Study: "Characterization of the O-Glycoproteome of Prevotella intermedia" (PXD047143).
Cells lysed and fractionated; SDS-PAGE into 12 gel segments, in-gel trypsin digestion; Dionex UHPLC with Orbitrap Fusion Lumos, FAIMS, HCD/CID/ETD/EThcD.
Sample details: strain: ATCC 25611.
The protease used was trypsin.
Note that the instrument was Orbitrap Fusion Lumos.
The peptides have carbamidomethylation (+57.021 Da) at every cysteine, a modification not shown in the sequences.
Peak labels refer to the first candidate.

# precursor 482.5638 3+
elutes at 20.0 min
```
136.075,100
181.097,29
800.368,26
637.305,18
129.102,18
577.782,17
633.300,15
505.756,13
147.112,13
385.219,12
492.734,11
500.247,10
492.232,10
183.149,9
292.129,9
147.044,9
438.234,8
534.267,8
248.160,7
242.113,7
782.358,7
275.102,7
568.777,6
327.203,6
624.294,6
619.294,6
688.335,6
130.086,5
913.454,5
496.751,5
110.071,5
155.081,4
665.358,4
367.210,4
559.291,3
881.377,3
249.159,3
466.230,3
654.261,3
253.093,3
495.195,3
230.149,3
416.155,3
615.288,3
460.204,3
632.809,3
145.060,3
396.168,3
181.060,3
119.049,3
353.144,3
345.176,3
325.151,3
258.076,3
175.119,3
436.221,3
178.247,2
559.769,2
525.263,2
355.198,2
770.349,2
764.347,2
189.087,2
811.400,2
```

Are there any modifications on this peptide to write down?
No, nothing to report.

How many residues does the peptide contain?
12 residues in total.

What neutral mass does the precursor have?
A neutral mass of 1444.670 Da follows from (m/z − 1.00728) × 3.

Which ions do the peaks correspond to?
110.07  imm(H)
129.10  y1-H2O+
130.09  y1-NH3+
136.08  imm(Y)
145.06  int SG
147.11  y1+
155.08  int GP
230.15  y2-H2O+
242.11  y4-NH3++
248.16  y2+
253.09  int HD
275.10  b2-NH3+
292.13  b2+
355.20  int SGPI
367.21  y3-H2O+
385.22  y3+
416.16  int YHD
496.75  y8-H2O++
500.25  y4+
505.76  y8++
525.26  y9-H2O++
534.27  y9++
568.78  y10-H2O++
577.78  y10++
619.29  y5-H2O+
632.81  y11-H2O++
633.30  y11-NH3++
637.31  y5+
782.36  y6-H2O+
800.37  y6+
913.45  y7+

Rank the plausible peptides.
YQSGPIYHDHTK
Conf.: secure

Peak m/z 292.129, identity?
m/z 292.129 is assigned as b2+, that is, the first 2 residues (YQ), charge 1+.

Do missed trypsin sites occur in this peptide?
Count: 0.

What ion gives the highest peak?
The signal at m/z 136.075 corresponds to imm(Y), namely the immonium ion of tyrosine.

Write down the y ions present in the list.
y1, y2, y3, y4, y5, y6, y7, y8, y9 and y10.